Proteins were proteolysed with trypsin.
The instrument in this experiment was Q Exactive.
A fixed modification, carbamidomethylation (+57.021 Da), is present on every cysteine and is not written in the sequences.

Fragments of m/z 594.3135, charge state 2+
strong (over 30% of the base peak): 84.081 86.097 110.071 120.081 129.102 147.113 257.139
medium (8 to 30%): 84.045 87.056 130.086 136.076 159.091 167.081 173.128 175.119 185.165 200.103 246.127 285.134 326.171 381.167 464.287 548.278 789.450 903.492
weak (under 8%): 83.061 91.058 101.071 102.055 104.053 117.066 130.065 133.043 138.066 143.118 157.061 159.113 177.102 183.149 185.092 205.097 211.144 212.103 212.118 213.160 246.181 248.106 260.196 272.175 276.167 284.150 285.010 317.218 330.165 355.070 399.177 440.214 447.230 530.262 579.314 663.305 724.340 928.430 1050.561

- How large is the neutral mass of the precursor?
  The value is 1186.612 Da, the product of (m/z − 1.00728) and 2.

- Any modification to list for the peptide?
  Modifications to report: none.

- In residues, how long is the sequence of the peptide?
  The peptide is 10 residues long.

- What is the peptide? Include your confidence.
  HFNPLDFGIK [0.99]

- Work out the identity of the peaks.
  Imm-K-NH3	84.081
Imm-L/I	86.097
Imm-N	87.056
Imm-H	110.071
Imm-F	120.081
y1-H2O	129.102
y1-NH3	130.086
y1	147.113
int FG-CO	177.102
int PL-CO	183.149
int FG	205.097
int PL	211.144
int NP	212.103
a2	257.139
y2	260.196
b2	285.134
y3	317.218
int PLD	326.171
b3-H2O	381.167
b3	399.177
int NPLD	440.214
y4	464.287
int PLDFG	530.262
y5	579.314
b6	724.340
y7	789.450
y8	903.492
b8	928.430
y9	1050.561

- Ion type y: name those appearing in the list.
  y1, y2, y3, y4, y5, y7, y8 and y9.

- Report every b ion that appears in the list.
  b2, b3, b6 and b8.

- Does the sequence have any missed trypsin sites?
  Missed sites: 0.

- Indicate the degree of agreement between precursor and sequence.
  The expected m/z is 594.3140, making the error -0.9 ppm.